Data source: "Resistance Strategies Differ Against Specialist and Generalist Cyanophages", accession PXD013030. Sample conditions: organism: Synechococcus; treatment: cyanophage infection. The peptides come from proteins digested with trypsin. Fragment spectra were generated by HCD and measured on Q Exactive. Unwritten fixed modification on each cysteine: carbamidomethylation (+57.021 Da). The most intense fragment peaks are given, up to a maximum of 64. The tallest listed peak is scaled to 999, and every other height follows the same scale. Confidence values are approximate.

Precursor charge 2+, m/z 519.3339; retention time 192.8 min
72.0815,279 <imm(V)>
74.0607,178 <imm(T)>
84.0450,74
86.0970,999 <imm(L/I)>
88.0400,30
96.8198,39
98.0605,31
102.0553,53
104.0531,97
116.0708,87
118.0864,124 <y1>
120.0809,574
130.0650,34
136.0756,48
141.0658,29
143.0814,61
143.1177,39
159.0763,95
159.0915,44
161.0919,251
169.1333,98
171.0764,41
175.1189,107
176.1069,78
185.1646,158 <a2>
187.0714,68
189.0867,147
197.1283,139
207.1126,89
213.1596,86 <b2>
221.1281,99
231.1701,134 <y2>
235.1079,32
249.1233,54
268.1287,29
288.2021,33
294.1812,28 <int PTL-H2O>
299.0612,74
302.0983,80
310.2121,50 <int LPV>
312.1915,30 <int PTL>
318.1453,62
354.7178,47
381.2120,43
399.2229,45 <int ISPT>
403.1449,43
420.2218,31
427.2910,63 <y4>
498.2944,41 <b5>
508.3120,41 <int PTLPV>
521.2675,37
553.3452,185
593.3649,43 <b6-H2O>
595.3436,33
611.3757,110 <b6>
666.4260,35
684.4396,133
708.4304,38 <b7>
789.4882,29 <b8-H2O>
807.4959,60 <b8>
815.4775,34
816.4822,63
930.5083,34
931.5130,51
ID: VISPTLPVIV
Probability correct: 0.85
Other contenders: other (prob. 0.15)
Calculated monoisotopic mass: 1036.6532 Da | Error: +0.0 ppm | Share of listed intensity explained: 41% | Bond coverage: 6 of 9